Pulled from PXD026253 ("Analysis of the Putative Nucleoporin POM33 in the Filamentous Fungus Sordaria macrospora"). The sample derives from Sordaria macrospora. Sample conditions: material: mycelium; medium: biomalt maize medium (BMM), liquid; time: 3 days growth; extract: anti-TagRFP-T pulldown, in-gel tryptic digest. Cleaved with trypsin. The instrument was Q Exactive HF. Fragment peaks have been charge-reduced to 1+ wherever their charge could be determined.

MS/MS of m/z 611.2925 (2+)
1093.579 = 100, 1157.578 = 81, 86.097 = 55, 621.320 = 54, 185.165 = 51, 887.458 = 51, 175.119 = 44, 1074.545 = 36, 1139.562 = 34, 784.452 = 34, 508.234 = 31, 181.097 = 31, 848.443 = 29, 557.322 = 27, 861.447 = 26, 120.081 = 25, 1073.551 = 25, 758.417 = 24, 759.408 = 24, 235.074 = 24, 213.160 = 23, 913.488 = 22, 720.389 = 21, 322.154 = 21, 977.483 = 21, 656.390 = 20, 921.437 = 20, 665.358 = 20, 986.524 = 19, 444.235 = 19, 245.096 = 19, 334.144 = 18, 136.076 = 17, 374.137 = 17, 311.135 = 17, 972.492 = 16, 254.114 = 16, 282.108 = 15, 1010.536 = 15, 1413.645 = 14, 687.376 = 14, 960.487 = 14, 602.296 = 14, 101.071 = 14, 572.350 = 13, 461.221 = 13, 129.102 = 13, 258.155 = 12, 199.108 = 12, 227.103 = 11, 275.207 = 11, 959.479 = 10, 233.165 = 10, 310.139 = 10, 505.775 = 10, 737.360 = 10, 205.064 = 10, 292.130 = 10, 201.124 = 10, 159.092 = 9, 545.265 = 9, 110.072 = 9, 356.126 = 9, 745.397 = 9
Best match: M[Oxidation]PEQVLWM[Oxidation]R, probability 99%
Mods: oxidation on M1 and oxidation on M8; Precursor mass error: +1.8 ppm; Share of listed intensity explained: 41%; Bonds covered: 8 of 8; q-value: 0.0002; Organism: Sordaria macrospora; Order taken from the database: none
Marked peaks: L/I immonium 86.097 | Q immonium 101.071 | W immonium 159.092 | y1 175.119 | b2-CH4SO 181.097 | b2 245.096 | y2-CH4SO 258.155 | b3-CH4SO 310.139 | y2 322.154 | b3-H2O 356.126 | b3 374.137 | y3-CH4SO 444.235 | y3 508.234 | y4-CH4SO 557.322 | parent-H2O 2+ 602.296 | y4 621.320 | y5-CH4SO 656.390 | y5 720.389 | y6-CH4SO 784.452 | y6 848.443 | y7-CH4SO 913.488 | y7-H2O 959.479 | y7 977.483 | y8-CH4SO 1010.536 | y8 1074.545